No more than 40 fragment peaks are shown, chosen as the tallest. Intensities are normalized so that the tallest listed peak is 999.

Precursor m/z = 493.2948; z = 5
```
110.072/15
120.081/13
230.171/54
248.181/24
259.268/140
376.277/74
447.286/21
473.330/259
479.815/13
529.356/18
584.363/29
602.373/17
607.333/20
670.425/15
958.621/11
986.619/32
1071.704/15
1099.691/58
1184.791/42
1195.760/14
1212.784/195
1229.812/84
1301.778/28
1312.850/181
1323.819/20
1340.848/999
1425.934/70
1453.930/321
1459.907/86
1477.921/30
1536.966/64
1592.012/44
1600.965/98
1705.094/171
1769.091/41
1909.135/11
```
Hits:
  [TMT6plex]-K[TMT6plex]RNEILQLM[Oxidation]M[Oxidation]IEPK[TMT6plex] (confidence 99%)
Elemental formula: C100[13C]12H195N24[15N]3O29S2 | Calculated monoisotopic mass: 2461.4369 Da | Error: +0.3 ppm | Share of listed intensity explained: 74% | Backbone bonds with an ion: 8 of 13 | Protein's organism: Bacillus subtilis | Neutral mass: 2461.438 Da
Explained peaks:
230.17	cleaved tag
376.28	y1
473.33	y2
584.36	y3-H2O
602.37	y3
958.62	a4
986.62	b4
1184.79	a6
1195.76	b6-NH3
1212.78	b6
1312.85	a7
1323.82	b7-NH3
1340.85	b7
1425.93	a8
1453.93	b8
1536.97	b9-CH4SO
1600.97	b9

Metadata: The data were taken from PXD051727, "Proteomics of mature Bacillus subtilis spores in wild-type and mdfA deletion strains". The sample was taken from Bacillus subtilis PY79. The study asks how metabolic differentiation during sporulation, which depends on the mdfA (yjbA) gene, affects the proteome of mature Bacillus subtilis spores. Wild-type and mdfA deletion spores were labelled with two TMT10plex tags (129C and 130N), combined, and split into eight high-pH reversed-phase fractions. The sample: strain: PY79; material: mature spores; extract: high pH reversed-phase peptide fraction; fraction: 6. Enzymatic digestion was performed using trypsin. What were the spectra measured on? Orbitrap Fusion.